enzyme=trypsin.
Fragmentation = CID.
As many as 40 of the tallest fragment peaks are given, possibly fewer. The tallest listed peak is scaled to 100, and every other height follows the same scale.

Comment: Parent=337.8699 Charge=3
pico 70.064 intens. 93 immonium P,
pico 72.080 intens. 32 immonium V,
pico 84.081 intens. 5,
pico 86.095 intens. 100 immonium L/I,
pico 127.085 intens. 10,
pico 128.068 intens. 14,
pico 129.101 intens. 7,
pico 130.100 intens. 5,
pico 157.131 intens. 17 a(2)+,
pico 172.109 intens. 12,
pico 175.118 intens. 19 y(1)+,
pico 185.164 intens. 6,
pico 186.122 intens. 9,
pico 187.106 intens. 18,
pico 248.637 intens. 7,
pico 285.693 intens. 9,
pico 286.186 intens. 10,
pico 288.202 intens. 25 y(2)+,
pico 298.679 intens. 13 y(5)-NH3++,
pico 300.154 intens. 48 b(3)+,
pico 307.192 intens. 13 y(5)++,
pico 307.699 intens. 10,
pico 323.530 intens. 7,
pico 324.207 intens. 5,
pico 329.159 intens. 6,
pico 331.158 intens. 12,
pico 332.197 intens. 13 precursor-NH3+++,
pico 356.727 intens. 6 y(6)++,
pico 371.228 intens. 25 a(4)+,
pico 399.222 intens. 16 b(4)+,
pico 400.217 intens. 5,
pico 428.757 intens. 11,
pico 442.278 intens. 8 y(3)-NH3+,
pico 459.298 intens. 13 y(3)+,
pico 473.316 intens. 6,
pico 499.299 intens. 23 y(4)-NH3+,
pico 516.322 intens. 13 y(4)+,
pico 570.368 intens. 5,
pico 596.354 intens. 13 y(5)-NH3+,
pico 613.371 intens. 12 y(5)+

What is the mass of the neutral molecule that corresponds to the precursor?
1010.588 Da. Working: subtract the proton mass 1.00728 from the m/z, then multiply by 3.

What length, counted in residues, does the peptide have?
Peptide length = 9 residues.

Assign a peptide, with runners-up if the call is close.
LADVPGK(carb)IR
Reliability: strong

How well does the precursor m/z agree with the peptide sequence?
Theory gives m/z 337.8697; the error is then +0.6 ppm.

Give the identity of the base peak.
The m/z 86.095 peak is immonium L/I, meaning the immonium ion of leucine or isoleucine.

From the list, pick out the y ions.
y1, y2, y3, y4, y5 and y6.

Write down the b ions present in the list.
b3 and b4.